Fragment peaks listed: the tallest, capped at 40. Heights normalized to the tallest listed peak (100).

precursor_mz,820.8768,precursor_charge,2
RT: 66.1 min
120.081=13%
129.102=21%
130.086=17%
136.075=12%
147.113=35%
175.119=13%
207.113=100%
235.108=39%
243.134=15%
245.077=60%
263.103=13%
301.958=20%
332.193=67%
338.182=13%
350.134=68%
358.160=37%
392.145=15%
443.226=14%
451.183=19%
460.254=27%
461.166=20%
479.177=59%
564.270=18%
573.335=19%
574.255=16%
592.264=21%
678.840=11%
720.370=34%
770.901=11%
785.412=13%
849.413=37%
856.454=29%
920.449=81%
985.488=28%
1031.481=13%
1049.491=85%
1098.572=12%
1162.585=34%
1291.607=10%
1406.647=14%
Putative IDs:
* SFDELEAEM[Oxidation]LQGQK (confidence 99%)
Mods: oxidation on M9 | Formula: C69H109N17O27S | Error: -0.6 ppm | Intensity explained: 92% | Backbone bonds with an ion: 11 of 13 | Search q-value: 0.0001 | Observed mass: 1639.739 Da
Peak identities: 147.11 = y(1); 332.19 = y(3); 460.25 = y(4); 573.34 = y(5); 720.37 = y(6); 849.41 = y(7); 920.45 = y(8); 1049.49 = y(9); 1162.59 = y(10); 1406.65 = y(12); 235.11 = b(2); 350.13 = b(3); 479.18 = b(4); 592.26 = b(5); 129.10 = y(1)-H2O; 130.09 = y(1)-NH3; 443.23 = y(4)-NH3; 785.41 = y(7)-CH4SO; 856.45 = y(8)-CH4SO; 985.49 = y(9)-CH4SO; 1031.48 = y(9)-H2O; 1098.57 = y(10)-CH4SO; 461.17 = b(4)-H2O; 574.26 = b(5)-H2O; 207.11 = a(2); 451.18 = a(4); 564.27 = a(5); 243.13 = int(EL); 245.08 = int(DE); 263.10 = int(FD); 358.16 = int(DEL); 392.15 = int(FDE); 120.08 = immonium F

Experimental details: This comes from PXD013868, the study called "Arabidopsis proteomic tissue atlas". Sample from Arabidopsis thaliana. Protease used: trypsin. Which instrument and fragmentation? Q Exactive HF and HCD.